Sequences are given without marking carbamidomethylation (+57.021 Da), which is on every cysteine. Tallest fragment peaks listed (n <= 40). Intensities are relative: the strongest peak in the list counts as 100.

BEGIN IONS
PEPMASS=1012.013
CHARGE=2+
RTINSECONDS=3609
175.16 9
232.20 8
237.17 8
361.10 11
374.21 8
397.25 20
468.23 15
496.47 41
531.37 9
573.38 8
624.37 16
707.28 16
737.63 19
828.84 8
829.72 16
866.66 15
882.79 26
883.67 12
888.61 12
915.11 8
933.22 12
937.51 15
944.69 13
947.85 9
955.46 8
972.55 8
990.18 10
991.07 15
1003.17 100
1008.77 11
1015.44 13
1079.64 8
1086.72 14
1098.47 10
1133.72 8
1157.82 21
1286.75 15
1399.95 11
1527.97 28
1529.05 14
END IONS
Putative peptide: TGTHVGALEAAAGNLEAVEGR
Reliability: confident
PTMs: none
Elemental formula: C84H139N27O31
Calculated mass: 2022.0130 Da
Share of listed intensity explained: 68%
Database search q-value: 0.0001
Source protein: Apolipoprotein A1/A4/E (KEC54_25680, A0AAX3WDI4)
Location: 2372-2392
Measured neutral mass: 2022.011 Da
Stretches of unproven order: T1-G2, G6-A7, G13-E16, A17-G20
Marked peaks:
prec-H2O++: 1003.17
b5: 496.47
y16: 1527.97
y18++: 882.79
y12: 1157.82
b4: 397.25
b8: 737.63
b7: 624.37
b10: 937.51
y13: 1286.75
b9: 866.66
y16 isotope: 1529.05
y11: 1086.72
y9: 944.69
y19++: 933.22
y14: 1399.95
b11: 1008.77
y1: 175.16
y5: 531.37
b12: 1079.64
y2 or a3: 232.20

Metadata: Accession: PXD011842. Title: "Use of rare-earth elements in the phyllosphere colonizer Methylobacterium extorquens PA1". Material from Methylorubrum extorquens PA1 was analysed. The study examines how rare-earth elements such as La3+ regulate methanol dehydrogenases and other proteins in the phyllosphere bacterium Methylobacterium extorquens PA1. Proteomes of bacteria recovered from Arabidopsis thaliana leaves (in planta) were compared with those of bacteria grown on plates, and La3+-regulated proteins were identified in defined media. Sample conditions: strain: PA1; material: bacterial cells. The sample was digested using trypsin. The peptide ions were fragmented by HCD; the mass spectrometer was Orbitrap Fusion. The fragment scans are low resolution (about ±0.5 m/z).